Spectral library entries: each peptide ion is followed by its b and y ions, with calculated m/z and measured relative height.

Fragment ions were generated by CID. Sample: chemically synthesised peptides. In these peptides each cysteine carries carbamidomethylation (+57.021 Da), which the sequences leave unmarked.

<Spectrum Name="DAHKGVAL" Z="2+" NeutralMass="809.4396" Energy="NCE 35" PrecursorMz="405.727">
<Mz>132.102 187.071 203.139 226.616 302.207 304.661 312.695 324.130 340.180 348.214 359.229 452.225 487.324 509.247 608.315 624.383 679.352</Mz>
<y>32 5 21 3 4 9 86 19 100 64 8 8 22 4 27 16 48</y>
<label>"y1" "b2" "y2" "b4 2+" "y3" "b6 2+" "y6 2+" "b3" "b7 2+" "y7 2+" "y4" "b4" "y5" "b5" "b6" "y6" "b7"</label>
</Spectrum>

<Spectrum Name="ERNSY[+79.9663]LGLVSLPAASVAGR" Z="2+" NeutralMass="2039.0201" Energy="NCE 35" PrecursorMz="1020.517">
<Mz>303.178 400.194 402.246 487.226 489.278 560.315 570.840 599.351 631.352 655.893 705.345 728.405 730.256 740.863 776.382 777.408 819.898 820.924 841.489 843.340 869.432 900.361 904.951 928.521 933.461 955.996 1013.445 1027.589 1112.514 1140.674 1197.695 1199.546 1310.779 1312.630 1480.720 1551.757 1553.809 1640.841 1737.857 1754.884 1808.894 1865.916</Mz>
<y>2 2 4 2 8 7 2 1 2 1 2 100 2 2 1 2 3 2 21 5 3 4 1 52 4 31 10 22 10 6 22 5 13 8 3 2 3 5 1 7 1 2</y>
<label>"y3" "b3" "y4" "b4" "y5" "y6" "y12 2+" "y13 2+" "y7" "y14 2+" "b12 2+" "y8" "b5" "b13 2+" "b14 2+" "y15 2+" "b15 2+" "y16 2+" "y9" "b6" "b16 2+" "b7" "b17 2+" "y10" "b18 2+" "y18 2+" "b8" "y11" "b9" "y12" "y13" "b10" "y14" "b11" "b13" "b14" "y15" "y16" "b16" "y17" "b17" "b18"</label>
</Spectrum>

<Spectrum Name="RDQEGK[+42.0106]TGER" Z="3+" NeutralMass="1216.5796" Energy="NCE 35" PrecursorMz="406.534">
<Mz>231.619 265.122 272.135 293.633 304.162 316.672 345.182 361.183 378.685 400.194 429.209 462.231 522.241 529.237 586.258 632.336 756.363</Mz>
<y>6 2 1 1 1 3 3 13 22 100 9 26 1 4 2 1 3</y>
<label>"y4 2+" "b4 2+" "b2" "b5 2+" "y2" "y5 2+" "y6 2+" "y3" "b6 2+" "b3" "b7 2+" "y4" "b9 2+" "b4" "b5" "y5" "b6"</label>
</Spectrum>

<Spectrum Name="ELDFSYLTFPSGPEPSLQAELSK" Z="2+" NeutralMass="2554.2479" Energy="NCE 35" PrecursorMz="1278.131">
<Mz>675.367 755.325 868.409 969.456 972.536 1099.554 1116.525 1198.631 1255.653 1342.685 1439.738 1583.726 1586.806 1687.854 1800.938</Mz>
<y>1 1 2 5 8 11 13 5 6 3 100 2 18 12 4</y>
<label>"y6" "b6" "b7" "b8" "y9" "y20 2+" "b9" "y11" "y12" "y13" "y14" "b14" "y15" "y16" "y17"</label>
</Spectrum>

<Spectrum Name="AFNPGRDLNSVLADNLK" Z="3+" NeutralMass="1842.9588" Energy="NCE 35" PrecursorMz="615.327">
<Mz>219.113 333.156 337.198 374.240 386.732 430.208 436.225 487.230 489.267 493.246 536.762 543.811 560.304 586.296 643.331 673.388 678.357 707.886 735.870 756.412 758.358 772.456 792.892 813.434 849.434 859.488 871.442 973.531 985.485 1072.517 1171.585</Mz>
<y>5 9 5 2 1 2 5 3 11 12 26 1 44 61 30 100 14 3 2 81 2 11 2 61 4 10 5 4 3 2 2</y>
<label>"b2" "b3" "y6 2+" "y3" "y7 2+" "b4" "b8 2+" "b5" "y4" "b9 2+" "b10 2+" "y10 2+" "y5" "b11 2+" "b6" "y6" "b13 2+" "y13 2+" "b14 2+" "y14 2+" "b7" "y7" "b15 2+" "y15 2+" "b16 2+" "y8" "b8" "y9" "b9" "b10" "b11"</label>
</Spectrum>

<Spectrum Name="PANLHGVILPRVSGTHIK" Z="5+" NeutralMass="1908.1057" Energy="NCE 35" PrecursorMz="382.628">
<Mz>130.602 147.113 169.097 185.780 199.132 260.197 267.145 283.140 295.656 332.198 345.190 371.216 390.237 396.224 397.256 401.732 407.587 423.259 440.610 449.267 452.270 458.274 459.617 471.277 498.303 505.304 533.283 542.998 550.646 554.335 555.325 581.013 584.851 590.305 610.877 634.385 689.373 706.412 757.452 802.457</Mz>
<y>4 4 5 2 11 8 29 13 11 5 11 4 2 9 8 17 4 2 2 16 3 3 5 11 100 18 2 13 6 44 9 17 6 1 30 4 8 4 3 1</y>
<label>"y2 2+" "y1" "b2" "y5 3+" "y3 2+" "y2" "b5 2+" "b3" "b6 2+" "y9 3+" "b7 2+" "y7 2+" "b11 3+" "b4" "y3" "b8 2+" "y11 3+" "b12 3+" "y12 3+" "y8 2+" "b13 3+" "b9 2+" "y13 3+" "b14 3+" "y4" "y14 3+" "b5" "y15 3+" "b16 3+" "y10 2+" "y5" "y16 3+" "b11 2+" "b6" "y11 2+" "b12 2+" "b7" "b14 2+" "y14 2+" "b8"</label>
</Spectrum>

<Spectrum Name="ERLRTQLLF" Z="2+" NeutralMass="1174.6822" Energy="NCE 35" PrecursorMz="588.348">
<Mz>279.170 286.151 328.696 392.725 399.235 449.267 505.809 520.313 523.827 555.336 621.361 777.462 890.546 897.526 1010.611</Mz>
<y>7 4 3 6 2 12 46 3 100 5 2 3 10 2 3</y>
<label>"y2" "b2" "b5 2+" "b6 2+" "b3" "b7 2+" "b8 2+" "y4" "y8 2+" "b4" "y5" "y6" "y7" "b7" "b8"</label>
</Spectrum>

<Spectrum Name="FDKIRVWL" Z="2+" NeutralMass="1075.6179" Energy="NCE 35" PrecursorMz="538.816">
<Mz>263.103 318.181 330.695 380.229 391.198 407.769 417.250 465.282 473.269 504.282 573.351 660.383 686.435 759.451 814.530 929.557 945.531</Mz>
<y>10 9 1 1 6 100 4 32 95 17 48 11 61 20 25 4 10</y>
<label>"b2" "y2" "b5 2+" "b6 2+" "b3" "y6 2+" "y3" "y7 2+" "b7 2+" "b4" "y4" "b5" "y5" "b6" "y6" "y7" "b7"</label>
</Spectrum>

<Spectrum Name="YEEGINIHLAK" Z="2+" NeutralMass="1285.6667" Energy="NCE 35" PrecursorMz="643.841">
<Mz>218.150 293.113 331.234 422.156 433.266 468.293 479.177 497.788 535.269 562.309 581.377 592.261 695.420 706.304 808.504 819.388 865.525 956.447 994.568 1069.531 1123.611 1140.568</Mz>
<y>9 45 14 15 3 37 9 44 2 12 14 11 67 6 13 12 71 21 100 23 4 19</y>
<label>"y2" "b2" "y3" "b3" "y8 2+" "y4" "b4" "y9 2+" "b9 2+" "y10 2+" "y5" "b5" "y6" "b6" "y7" "b7" "y8" "b8" "y9" "b9" "y10" "b10"</label>
</Spectrum>

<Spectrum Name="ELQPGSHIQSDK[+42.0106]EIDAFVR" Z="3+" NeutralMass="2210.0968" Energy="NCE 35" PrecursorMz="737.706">
<Mz>243.134 274.187 371.193 421.256 492.293 510.280 567.793 607.320 611.309 612.299 675.338 681.836 720.404 731.880 746.357 800.410 802.899 843.926 849.446 860.413 862.442 872.437 895.931 920.963 969.466 984.992 990.500 1019.000 1019.552 1192.559 1221.611</Mz>
<y>1 2 3 5 6 5 2 18 4 4 4 4 16 1 1 3 5 1 10 3 1 3 3 100 3 10 1 3 6 3 2</y>
<label>"b2" "y2" "b3" "y3" "y4" "y8 2+" "y9 2+" "y5" "y10 2+" "b6" "y11 2+" "b12 2+" "y6" "y12 2+" "b13 2+" "y13 2+" "b14 2+" "y14 2+" "y7" "b15 2+" "b8" "y15 2+" "b16 2+" "y16 2+" "b17 2+" "y17 2+" "b9" "b18 2+" "y8" "b11" "y10"</label>
</Spectrum>

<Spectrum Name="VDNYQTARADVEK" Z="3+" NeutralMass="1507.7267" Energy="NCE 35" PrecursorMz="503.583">
<Mz>215.103 329.146 359.198 375.224 394.717 445.241 474.730 492.209 509.270 561.288 567.762 590.801 617.297 647.823 681.818 705.336</Mz>
<y>8 2 2 4 3 10 1 38 5 2 4 14 1 64 1 100</y>
<label>"b2" "b3" "y6 2+" "y3" "y7 2+" "y8 2+" "b8 2+" "b4" "y9 2+" "y5" "b10 2+" "y10 2+" "b11 2+" "y11 2+" "b12 2+" "y12 2+"</label>
</Spectrum>

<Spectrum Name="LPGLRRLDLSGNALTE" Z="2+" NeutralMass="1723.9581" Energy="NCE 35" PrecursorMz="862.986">
<Mz>249.108 268.166 362.192 381.250 461.285 517.827 537.351 547.272 561.343 589.854 594.815 604.294 646.875 672.865 682.394 691.326 693.452 729.407 738.936 757.918 789.460 804.410 806.536 919.437 921.563 1032.521 1034.647 1121.679 1178.700 1188.622 1514.828</Mz>
<y>2 1 1 3 41 7 7 5 6 9 5 4 18 8 27 5 17 10 34 71 69 43 26 1 100 2 6 2 2 12 1</y>
<label>"y2" "b3" "y3" "b4" "b8 2+" "b9 2+" "b5" "y5" "b10 2+" "b11 2+" "y11 2+" "y6" "b12 2+" "y12 2+" "b13 2+" "y7" "b6" "y13 2+" "b14 2+" "y14 2+" "b15 2+" "y8" "b7" "y9" "b8" "y10" "b9" "b10" "b11" "y11" "y14"</label>
</Spectrum>

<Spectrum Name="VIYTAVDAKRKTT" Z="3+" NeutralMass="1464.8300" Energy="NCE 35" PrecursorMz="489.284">
<Mz>213.160 352.724 545.814 627.346 683.888</Mz>
<y>5 1 5 100 4</y>
<label>"b2" "y6 2+" "y10 2+" "y11 2+" "y12 2+"</label>
</Spectrum>

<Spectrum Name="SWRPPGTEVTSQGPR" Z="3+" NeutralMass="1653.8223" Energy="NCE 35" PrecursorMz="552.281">
<Mz>175.119 215.614 229.130 272.172 274.119 312.666 323.169 329.193 341.177 372.704 391.701 430.220 437.225 456.222 457.252 487.749 505.756 516.259 527.273 544.284 556.280 564.786 599.796 613.312 645.331 663.826 681.347 691.363 692.336 740.863 744.400 782.394 784.402 873.442 911.437 974.490 1010.505</Mz>
<y>4 2 2 11 14 2 14 46 2 14 6 12 3 32 32 7 74 5 7 73 1 1 12 11 100 29 5 46 29 3 20 9 3 3 20 1 8</y>
<label>"y1" "b3 2+" "y4 2+" "y2" "b2" "b5 2+" "y6 2+" "y3" "b6 2+" "y7 2+" "b7 2+" "b3" "y8 2+" "b8 2+" "y4" "y9 2+" "b9 2+" "y10 2+" "b4" "y5" "b10 2+" "y11 2+" "b11 2+" "y12 2+" "y6" "b12 2+" "b6" "y13 2+" "b13 2+" "b14 2+" "y7" "b7" "y14 2+" "y8" "b8" "y9" "b9"</label>
</Spectrum>